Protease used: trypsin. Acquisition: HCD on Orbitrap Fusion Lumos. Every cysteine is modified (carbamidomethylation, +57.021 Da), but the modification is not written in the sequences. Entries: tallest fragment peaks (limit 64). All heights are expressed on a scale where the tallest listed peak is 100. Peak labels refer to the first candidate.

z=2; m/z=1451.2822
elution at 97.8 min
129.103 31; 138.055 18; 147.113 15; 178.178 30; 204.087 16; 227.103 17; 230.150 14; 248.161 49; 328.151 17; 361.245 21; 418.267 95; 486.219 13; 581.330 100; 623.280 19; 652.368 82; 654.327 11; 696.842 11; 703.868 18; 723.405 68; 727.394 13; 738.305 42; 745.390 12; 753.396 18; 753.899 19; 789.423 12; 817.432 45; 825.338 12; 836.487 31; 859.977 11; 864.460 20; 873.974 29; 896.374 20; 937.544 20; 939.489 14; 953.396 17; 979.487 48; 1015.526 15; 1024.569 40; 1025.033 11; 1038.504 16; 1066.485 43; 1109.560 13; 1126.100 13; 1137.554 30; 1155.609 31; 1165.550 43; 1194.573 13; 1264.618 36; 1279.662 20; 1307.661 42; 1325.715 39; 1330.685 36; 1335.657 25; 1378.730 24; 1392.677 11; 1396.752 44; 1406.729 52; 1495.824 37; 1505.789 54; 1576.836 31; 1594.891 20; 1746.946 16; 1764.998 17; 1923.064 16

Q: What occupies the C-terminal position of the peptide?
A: It is lysine (K).

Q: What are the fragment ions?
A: 147.113 is y1 | 248.161 is y2 | 361.245 is y3 | 418.267 is y4 | 581.330 is y5 | 652.368 is y6 | 723.405 is y7 | 836.487 is y8 | 937.544 is y9 | 1024.569 is y10 | 1155.609 is y11 | 1325.715 is y13 | 1396.752 is y14 | 1495.824 is y15 | 1594.891 is y16 | 1764.998 is y18 | 1923.064 is y20 | 1330.685 is y27^2+ | 727.394 is b7 | 864.460 is b8 | 979.487 is b9 | 1137.554 is b11 | 1194.573 is b12 | 1307.661 is b13 | 1406.729 is b14 | 703.868 is b14^2+ | 1505.789 is b15 | 753.396 is b15^2+ | 1576.836 is b16 | 817.432 is b17^2+ | 1746.946 is b18 | 873.974 is b18^2+ | 939.489 is b19^2+ | 129.103 is y1-H2O | 230.150 is y2-H2O | 1378.730 is y14-H2O | 1109.560 is a11 | 1279.662 is a13 | 227.103 is int(PE) | 328.151 is int(PET) | 486.219 is int(PETGT) | 623.280 is int(PETGTH) | 753.899 is b15^2+ isotope

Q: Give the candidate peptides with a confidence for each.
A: KLPETGTHDSAGLVVAGLMSTLAAYGLTK
Assignment confidence: confident, 99%

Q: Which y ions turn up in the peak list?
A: y1, y2, y3, y4, y5, y6, y7, y8, y9, y10, y11, y13, y14, y15, y16, y18, y20 and y27.

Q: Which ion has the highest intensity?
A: m/z 581.330 is y5: the last 5 residues (YGLTK), charge 1+.

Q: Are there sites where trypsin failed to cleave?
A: Count: 1. Location: after K1.

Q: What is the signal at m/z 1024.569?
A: m/z 1024.569 is identified as y10, representing the last 10 residues (STLAAYGLTK), charge 1+.